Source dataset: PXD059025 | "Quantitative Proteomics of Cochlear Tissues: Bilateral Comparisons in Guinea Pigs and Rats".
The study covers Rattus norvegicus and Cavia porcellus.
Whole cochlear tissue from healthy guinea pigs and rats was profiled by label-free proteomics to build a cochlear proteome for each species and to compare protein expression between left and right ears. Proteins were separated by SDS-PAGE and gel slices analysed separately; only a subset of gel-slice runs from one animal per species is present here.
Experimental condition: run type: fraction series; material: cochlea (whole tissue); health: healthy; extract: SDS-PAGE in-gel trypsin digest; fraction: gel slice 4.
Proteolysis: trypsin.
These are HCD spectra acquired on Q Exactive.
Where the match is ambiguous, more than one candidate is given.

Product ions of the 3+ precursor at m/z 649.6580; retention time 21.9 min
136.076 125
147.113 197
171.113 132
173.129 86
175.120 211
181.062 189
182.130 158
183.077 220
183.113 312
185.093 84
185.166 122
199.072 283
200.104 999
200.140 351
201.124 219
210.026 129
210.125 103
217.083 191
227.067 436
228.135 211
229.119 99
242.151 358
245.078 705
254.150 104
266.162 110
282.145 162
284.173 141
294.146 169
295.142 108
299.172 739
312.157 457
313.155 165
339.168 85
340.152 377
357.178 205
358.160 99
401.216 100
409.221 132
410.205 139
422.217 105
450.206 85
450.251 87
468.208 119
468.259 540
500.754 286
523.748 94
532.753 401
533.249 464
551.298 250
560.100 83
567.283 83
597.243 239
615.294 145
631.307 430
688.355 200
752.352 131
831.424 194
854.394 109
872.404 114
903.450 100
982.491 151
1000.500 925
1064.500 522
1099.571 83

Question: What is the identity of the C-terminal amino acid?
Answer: It is lysine (K).

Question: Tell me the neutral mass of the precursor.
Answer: 1945.952 Da; that is (m/z − 1.00728) times 3.

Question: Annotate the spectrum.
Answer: {"147.11": "y1 +K", "284.17": "y2 +H", "468.26": "y4 +PS", "615.29": "y5 +M[+15.9949]", "752.35": "y6 +H", "1064.50": "y9 +PSQ", "532.75": "y9++", "245.08": "b2 +ED", "358.16": "b3 +I", "266.16": "y2-H2O", "450.25": "y4-H2O", "551.30": "y5-CH4SO", "688.36": "y6-CH4SO", "903.45": "y8-CH4SO", "1000.50": "y9-CH4SO", "500.75": "y9-CH4SO++", "523.75": "y9-H2O++", "1099.57": "y10-CH4SO", "227.07": "b2-H2O", "340.15": "b3-H2O", "468.21": "b4-H2O", "567.28": "b5-H2O", "217.08": "a2", "299.17": "QVA internal", "357.18": "DIQ internal", "597.24": "PSQHM[+15.9949] internal"}

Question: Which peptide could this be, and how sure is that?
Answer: EDIQVAQVPSQHM[+15.9949]PSHK
Confidence: high, 98%

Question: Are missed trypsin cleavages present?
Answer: Missed cleavages: none.

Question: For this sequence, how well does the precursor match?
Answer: Computed m/z 649.6511, giving +10.5 ppm error.

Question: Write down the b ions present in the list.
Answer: b2 and b3.